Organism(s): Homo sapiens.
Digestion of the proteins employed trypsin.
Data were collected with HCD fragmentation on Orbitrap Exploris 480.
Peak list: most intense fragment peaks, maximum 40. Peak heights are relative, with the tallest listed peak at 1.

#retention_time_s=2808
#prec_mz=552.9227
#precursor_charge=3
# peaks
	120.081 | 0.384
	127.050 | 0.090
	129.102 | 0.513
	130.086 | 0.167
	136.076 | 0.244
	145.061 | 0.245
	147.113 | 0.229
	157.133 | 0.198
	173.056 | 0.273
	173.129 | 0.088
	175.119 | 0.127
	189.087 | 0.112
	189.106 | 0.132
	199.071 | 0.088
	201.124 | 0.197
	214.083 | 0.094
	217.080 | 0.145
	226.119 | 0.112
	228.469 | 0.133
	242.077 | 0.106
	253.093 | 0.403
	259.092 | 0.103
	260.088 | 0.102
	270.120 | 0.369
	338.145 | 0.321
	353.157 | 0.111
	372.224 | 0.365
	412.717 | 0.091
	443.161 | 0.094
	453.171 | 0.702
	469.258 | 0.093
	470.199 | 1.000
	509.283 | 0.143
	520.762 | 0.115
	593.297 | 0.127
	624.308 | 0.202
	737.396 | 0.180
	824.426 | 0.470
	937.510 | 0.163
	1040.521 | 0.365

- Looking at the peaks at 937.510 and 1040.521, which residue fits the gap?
  Gap 103.011: cysteine (C), residue mass 103.009.

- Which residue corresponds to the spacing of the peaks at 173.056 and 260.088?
  Observed 87.032, residue mass 87.032, matched to serine (S).

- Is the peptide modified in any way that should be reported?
  No modifications to list.

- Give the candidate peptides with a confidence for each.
  DGSEEVCLSIDHPQK
Est. probability: 99%

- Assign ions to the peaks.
  147.113: y1; 372.224: y3; 509.283: y4; 624.308: y5; 737.396: y6; 824.426: y7; 412.717: y7^2; 937.510: y8; 469.258: y8^2; 1040.521: y9; 520.762: y9^2; 173.056: b2; 260.088: b3; 129.102: y1-H2O; 130.086: y1-NH3; 242.077: b3-H2O; 145.061: a2

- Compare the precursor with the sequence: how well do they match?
  Theory gives m/z 552.9226; the error is then +0.1 ppm.